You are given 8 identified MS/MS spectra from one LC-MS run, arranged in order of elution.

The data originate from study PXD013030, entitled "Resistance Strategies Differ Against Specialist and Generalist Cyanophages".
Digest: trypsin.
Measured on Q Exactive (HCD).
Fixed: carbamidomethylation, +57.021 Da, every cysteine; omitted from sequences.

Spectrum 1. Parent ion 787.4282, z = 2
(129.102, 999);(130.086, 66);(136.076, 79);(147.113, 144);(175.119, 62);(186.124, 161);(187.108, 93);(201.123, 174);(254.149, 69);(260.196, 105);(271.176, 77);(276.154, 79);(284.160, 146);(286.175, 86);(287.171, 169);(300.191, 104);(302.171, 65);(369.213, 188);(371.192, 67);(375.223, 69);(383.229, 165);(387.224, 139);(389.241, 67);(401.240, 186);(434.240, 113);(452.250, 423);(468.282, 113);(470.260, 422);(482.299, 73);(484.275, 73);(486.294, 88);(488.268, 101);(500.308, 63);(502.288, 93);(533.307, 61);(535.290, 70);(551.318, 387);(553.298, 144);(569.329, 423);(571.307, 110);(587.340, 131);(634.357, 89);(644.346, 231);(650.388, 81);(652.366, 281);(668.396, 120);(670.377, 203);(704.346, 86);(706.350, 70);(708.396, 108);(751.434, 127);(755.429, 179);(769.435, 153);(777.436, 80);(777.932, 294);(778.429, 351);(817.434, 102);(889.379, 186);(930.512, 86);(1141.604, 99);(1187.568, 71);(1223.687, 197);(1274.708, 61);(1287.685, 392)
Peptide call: TGKPLM[Oxidation]IIAEDIEK
Match probability: 99%
Calculated monoisotopic mass: 1572.8433 Da | Residues whose order the peaks leave open: T1-G2, P4-M6, A9-D11
Annotated peaks:
- 129.10: y1-H2O
- 1287.69: y11
- 778.43: p-H2O 2+
- 644.35: b6
- 1223.69: y11-CH4SO
- 755.43: p-CH4SO 2+
- 287.17: b3
- 147.11: y1
- 708.40: y12 2+
- 817.43: y7
- 704.35: y6
- 930.51: y8
- 276.15: y2
- 389.24: y3
- 130.09: y1-NH3

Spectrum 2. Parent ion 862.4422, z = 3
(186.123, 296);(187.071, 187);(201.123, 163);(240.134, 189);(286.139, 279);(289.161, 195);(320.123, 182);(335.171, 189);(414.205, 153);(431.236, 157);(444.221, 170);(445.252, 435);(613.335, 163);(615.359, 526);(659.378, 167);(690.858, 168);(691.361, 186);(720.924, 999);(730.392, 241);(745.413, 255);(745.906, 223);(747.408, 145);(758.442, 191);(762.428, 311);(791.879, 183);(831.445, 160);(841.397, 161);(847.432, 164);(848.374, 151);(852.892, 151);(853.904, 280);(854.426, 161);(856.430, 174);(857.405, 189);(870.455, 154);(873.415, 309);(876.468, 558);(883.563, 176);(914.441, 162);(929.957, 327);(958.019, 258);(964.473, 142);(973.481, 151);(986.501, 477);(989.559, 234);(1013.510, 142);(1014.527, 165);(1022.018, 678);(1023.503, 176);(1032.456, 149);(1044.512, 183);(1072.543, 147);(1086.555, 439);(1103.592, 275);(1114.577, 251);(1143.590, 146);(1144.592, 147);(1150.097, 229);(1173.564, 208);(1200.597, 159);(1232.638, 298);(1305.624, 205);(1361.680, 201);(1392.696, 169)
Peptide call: GKNNPSFTPHLDTGDFVVVVNAEK
Match probability: 90%
Calculated monoisotopic mass: 2584.2922 Da | Residues whose order the peaks leave open: G1-K2, P5-T8, P9-L11, D12-V17, V20-K24
Annotated peaks:
- 1086.56: y20 2+
- 186.12: b2
- 758.44: y7
- 856.43: p-H2O 3+
- 1392.70: y13
- 659.38: y6
- 914.44: b17 2+
- 1200.60: y22 2+
- 870.46: y16 2+
- 414.21: b4
- 1143.59: y21 2+
- 1013.51: b19 2+

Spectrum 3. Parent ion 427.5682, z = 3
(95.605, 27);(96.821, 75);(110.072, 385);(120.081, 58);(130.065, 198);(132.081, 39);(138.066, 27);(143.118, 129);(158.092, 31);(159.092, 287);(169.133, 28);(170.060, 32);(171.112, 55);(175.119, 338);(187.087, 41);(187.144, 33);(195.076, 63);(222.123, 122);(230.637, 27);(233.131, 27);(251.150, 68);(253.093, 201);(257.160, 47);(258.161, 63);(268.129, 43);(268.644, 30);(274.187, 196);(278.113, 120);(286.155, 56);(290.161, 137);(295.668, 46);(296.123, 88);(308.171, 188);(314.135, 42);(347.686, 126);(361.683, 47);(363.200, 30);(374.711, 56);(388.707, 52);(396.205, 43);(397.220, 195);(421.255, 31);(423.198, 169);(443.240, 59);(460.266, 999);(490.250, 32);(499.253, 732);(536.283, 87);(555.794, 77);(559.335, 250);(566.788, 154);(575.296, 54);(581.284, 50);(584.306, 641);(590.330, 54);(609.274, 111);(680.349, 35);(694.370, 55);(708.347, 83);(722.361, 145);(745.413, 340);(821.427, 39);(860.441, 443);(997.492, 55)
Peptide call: IGLHDWVWVR
Match probability: 99%
Calculated monoisotopic mass: 1279.6826 Da | Residues whose order the peaks leave open: none
Annotated peaks:
- 460.27: y3
- 499.25: y7 2+
- 584.31: y9 2+
- 860.44: y6
- 110.07: Imm-H
- 745.41: y5
- 175.12: y1
- 159.09: Imm-W
- 559.34: y4
- 253.09: int(HD)
- 274.19: y2
- 308.17: int(GLH)
- 423.20: int(GLHD)
- 722.36: b6
- 143.12: a2
- 222.12: y3-NH3 2+
- 536.28: b5
- 555.79: y8 2+
- 251.15: int(LH)
- 258.16: int(WV-CO)
- 443.24: y3-NH3
- 286.16: int(WV)
- 997.49: y7
- 694.37: a6
- 171.11: b2
- 575.30: y9-H2O 2+
- 257.16: y2-NH3
- 361.68: b6 2+
- 821.43: b7
- 490.25: y7-H2O 2+
- 158.09: y1-NH3
- 421.26: b4
- 268.64: b5 2+
- 230.64: y3 2+

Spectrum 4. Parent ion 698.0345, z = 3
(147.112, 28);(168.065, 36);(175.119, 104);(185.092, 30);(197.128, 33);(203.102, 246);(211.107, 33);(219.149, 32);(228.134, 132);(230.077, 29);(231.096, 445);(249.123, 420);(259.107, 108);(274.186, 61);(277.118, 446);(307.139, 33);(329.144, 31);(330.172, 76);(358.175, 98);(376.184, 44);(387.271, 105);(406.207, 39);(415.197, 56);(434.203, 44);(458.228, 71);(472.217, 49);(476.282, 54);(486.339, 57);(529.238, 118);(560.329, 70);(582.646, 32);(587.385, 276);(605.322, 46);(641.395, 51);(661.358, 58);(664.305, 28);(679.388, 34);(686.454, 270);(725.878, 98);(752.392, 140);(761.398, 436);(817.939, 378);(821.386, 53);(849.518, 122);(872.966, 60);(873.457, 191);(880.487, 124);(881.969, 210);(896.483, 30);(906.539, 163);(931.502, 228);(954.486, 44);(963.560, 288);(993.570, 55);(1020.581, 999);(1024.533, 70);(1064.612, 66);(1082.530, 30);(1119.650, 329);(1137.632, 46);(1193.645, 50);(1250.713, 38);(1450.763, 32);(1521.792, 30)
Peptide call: TEVQIAEQEAIKFETLSR
Match probability: 99%
Calculated monoisotopic mass: 2091.0848 Da | Residues whose order the peaks leave open: T1-E2, T15-S17
Annotated peaks:
- 231.10: b2
- 761.40: y13 2+
- 817.94: y14 2+
- 203.10: a2
- 931.50: y16 2+
- 881.97: y15 2+
- 873.46: y15-NH3 2+
- 752.39: y6
- 880.49: y7
- 175.12: y1
- 725.88: y12 2+
- 458.23: b4
- 1064.61: y9
- 872.97: y15-H2O 2+
- 661.36: y11 2+
- 993.57: y8
- 476.28: y4
- 1193.65: y10
- 605.32: y5
- 1450.76: y12
- 329.14: int(AEQ)
- 1521.79: y13
Likely also present: EFVGGGYVTVLVR/2 at m/z 698.38, with y2 274.19, b2 277.12, b3 376.18, y3 387.27, y4 486.34, y5 587.39, y6 686.45, y7 849.52, y8 906.54, y9 963.56, y10 1020.58, y11 1119.65

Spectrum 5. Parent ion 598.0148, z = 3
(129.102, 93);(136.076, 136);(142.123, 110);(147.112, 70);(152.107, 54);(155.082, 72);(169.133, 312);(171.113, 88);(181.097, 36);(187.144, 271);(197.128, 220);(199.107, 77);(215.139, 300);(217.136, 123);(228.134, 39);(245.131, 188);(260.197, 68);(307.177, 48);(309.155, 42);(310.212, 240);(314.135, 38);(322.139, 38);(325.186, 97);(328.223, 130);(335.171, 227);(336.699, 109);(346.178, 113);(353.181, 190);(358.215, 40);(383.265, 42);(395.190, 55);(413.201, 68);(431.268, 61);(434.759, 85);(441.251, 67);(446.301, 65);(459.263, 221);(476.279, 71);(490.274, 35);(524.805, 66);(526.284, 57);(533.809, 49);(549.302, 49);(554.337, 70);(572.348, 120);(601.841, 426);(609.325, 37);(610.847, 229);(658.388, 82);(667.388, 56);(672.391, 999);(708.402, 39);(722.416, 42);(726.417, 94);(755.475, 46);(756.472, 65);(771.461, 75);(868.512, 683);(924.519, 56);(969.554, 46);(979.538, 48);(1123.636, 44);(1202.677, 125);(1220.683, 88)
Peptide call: LTLMIPGPTPVPESVLK
Match probability: 99%
Calculated monoisotopic mass: 1791.0216 Da | Residues whose order the peaks leave open: L1-T2, P12-E13, S14-V15
Annotated peaks:
- 672.39: y6
- 868.51: y8
- 601.84: y12-H2O 2+
- 215.14: b2
- 187.14: a2
- 310.21: b3-H2O
- 610.85: y12 2+
- 459.26: b4
- 197.13: b2-H2O
- 353.18: int(PGPT)
- 245.13: int(LM)
- 328.22: b3
- 1202.68: y12-H2O
- 217.14: int(LM-CO)
- 572.35: b5
- 346.18: int(TLM)
- 336.70: y6 2+
- 726.42: b7
- 129.10: y1-H2O
- 1220.68: y12
- 171.11: int(PT-CO)
- 434.76: y8 2+
- 658.39: y13-H2O 2+
- 199.11: int(PT)
- 771.46: y7
- 155.08: int(PG)
- 476.28: y9-H2O 2+
- 147.11: y1
- 554.34: b5-H2O
- 260.20: y2
- 413.20: int(VPES)
- 441.25: b4-H2O
- 524.81: y10-H2O 2+
- 446.30: y4
- 431.27: a4
- 526.28: int(PESVL)
- 924.52: b9
- 667.39: y13 2+
- 533.81: y10 2+
- 549.30: int(PGPTPV)
- 969.55: y9
- 1123.64: y11
- 358.22: int(LMI)
- 314.14: int(PES)
- 609.33: int(PVPESV)
- 181.10: int(PT-H2O)

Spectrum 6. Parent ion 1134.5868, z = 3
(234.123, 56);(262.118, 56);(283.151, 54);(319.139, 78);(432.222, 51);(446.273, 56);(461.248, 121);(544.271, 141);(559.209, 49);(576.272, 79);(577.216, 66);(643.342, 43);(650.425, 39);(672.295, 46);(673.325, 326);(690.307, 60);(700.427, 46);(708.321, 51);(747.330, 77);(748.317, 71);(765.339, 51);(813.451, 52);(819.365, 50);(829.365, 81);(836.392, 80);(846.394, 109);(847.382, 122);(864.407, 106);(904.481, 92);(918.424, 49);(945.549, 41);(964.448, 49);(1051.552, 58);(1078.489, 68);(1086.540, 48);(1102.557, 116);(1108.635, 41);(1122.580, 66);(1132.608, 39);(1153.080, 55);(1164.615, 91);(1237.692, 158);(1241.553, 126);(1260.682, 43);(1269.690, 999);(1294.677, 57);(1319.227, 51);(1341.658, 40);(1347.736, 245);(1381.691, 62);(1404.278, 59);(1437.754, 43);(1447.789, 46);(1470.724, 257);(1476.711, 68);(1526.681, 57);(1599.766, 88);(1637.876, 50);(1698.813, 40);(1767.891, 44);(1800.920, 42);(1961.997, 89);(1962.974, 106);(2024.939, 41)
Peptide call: ETYNSLGVPIGATVQAIQAM[Oxidation]KEVTAGLVGPDAGK
Match probability: 90%
Calculated monoisotopic mass: 3400.7548 Da | Residues whose order the peaks leave open: E1-N4, P9-I10, G11-A16, I17-A25, G26-L27, G29-K34
Annotated peaks:
- 1269.69: y26 2+
- 1347.74: y28 2+
- 1237.69: y26-CH4SO 2+
- 544.27: y6
- 847.38: b8-NH3
- 846.39: b8-H2O
- 864.41: b8
- 1164.62: y24 2+
- 747.33: b7-H2O
- 748.32: b7-NH3
- 577.22: b5-H2O
- 690.31: b6-H2O
- 1404.28: y29 2+
- 813.45: y9
- 765.34: b7
- 1319.23: y27 2+
- 708.32: b6
- 1086.54: b21-NH3 2+
- 1447.79: y30 2+
- 643.34: y7
- 1260.68: y26-H2O 2+
- 1800.92: y18

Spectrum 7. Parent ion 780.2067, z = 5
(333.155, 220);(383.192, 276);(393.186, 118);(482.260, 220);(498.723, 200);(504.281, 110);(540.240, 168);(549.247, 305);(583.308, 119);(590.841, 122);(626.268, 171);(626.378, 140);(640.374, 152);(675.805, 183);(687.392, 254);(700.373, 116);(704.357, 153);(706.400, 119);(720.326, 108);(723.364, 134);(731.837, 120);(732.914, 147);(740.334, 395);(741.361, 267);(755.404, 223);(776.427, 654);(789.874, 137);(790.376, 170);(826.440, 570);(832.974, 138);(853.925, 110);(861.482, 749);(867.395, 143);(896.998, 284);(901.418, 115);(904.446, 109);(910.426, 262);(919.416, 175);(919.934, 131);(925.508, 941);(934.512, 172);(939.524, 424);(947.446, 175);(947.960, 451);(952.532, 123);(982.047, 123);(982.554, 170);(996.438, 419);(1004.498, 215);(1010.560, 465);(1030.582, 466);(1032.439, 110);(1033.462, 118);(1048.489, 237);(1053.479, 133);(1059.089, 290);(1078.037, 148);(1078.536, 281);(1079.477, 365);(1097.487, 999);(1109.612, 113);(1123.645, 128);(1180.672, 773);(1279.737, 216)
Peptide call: TPGHPETFETPGVEVTTGPLGAGISNAVGLAIAESHLAAK
Match probability: 99%
Calculated monoisotopic mass: 3895.9956 Da | Residues whose order the peaks leave open: T1-H4, P5-T7, P11-E14, N26-A27, E34-K40
Annotated peaks:
- 1097.49: b10
- 925.51: y20 2+
- 1180.67: y12
- 861.48: y18 2+
- 776.43: y16 2+
- 826.44: y8
- 1030.58: y22 2+
- 1010.56: y10
- 939.52: y9
- 996.44: b9
- 740.33: b14 2+
- 1079.48: b10-H2O
- 549.25: b10 2+
- 1059.09: y23 2+
- 897.00: y19 2+
- 383.19: int(PGVE)
- 910.43: b18-H2O 2+
- 687.39: y22 3+
- 755.40: y7
- 482.26: int(PGVEV)
- 1279.74: y13
- 498.72: b9 2+
- 982.55: y21 2+ M+1
- 790.38: b15 2+ M+1
- 540.24: b10-H2O 2+
- 640.37: y13 2+
- 732.91: y15 2+
- 867.40: b8
- 832.97: y17 2+
- 789.87: b15 2+
- 1123.65: y11
- 982.05: y21 2+
- 590.84: y12 2+
- 706.40: y23 3+
- 583.31: int(PGVEVT)
- 393.19: b4
- 1109.61: y24 2+
- 720.33: b7

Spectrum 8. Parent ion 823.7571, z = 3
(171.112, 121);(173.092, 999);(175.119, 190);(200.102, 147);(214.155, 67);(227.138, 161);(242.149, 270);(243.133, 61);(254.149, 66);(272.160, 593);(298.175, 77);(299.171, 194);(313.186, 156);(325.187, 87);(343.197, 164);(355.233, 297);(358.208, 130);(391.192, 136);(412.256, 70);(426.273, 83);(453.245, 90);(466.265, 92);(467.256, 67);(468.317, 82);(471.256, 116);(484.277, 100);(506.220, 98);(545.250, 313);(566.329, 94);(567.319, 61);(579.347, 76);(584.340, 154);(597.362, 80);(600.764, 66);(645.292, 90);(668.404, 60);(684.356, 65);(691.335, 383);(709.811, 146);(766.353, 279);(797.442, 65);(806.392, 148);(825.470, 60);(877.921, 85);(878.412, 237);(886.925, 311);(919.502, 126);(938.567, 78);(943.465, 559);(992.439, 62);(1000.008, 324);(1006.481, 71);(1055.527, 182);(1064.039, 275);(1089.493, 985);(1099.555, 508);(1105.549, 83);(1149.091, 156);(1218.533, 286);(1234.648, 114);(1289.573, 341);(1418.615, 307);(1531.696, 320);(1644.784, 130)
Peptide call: TAVAQLLQILEAEPWDGKDTDR
Match probability: 99%
Calculated monoisotopic mass: 2468.2547 Da | Residues whose order the peaks leave open: T1-A2, W15-D16, G17-K18, T20-D21
Annotated peaks:
- 173.09: b2
- 1089.49: y9
- 272.16: b3
- 943.47: y16 2+
- 1099.56: y19 2+
- 691.34: y6
- 1289.57: y11
- 1000.01: y17 2+
- 1531.70: y13
- 545.25: y9 2+
- 886.93: y15 2+
- 1418.62: y12
- 355.23: int(QLL)
- 1218.53: y10
- 766.35: y13 2+
- 1064.04: y18 2+
- 242.15: int(QL)
- 878.41: y15-NH3 2+
- 299.17: int(VAQ)
- 175.12: y1
- 1055.53: y18-NH3 2+
- 343.20: b4
- 313.19: int(AQL)
- 1149.09: y20 2+
- 584.34: b6
- 200.10: int(AQ)
- 709.81: y12 2+
- 391.19: y3
- 1644.78: y14
- 171.11: int(AV)
- 471.26: b5
- 484.28: int(QILE)
- 506.22: y4
- 566.33: b6-H2O
- 645.29: y11 2+
- 453.25: b5-H2O
- 325.19: b4-H2O
- 877.92: y15-H2O 2+
- 426.27: int(AQLL)
- 468.32: int(LLQI)
- 938.57: b9
- 412.26: int(VAQL)
- 214.16: int(QL-CO)
- 254.15: b3-H2O
- 600.76: y10-H2O 2+
- 992.44: y8
- 243.13: int(LE)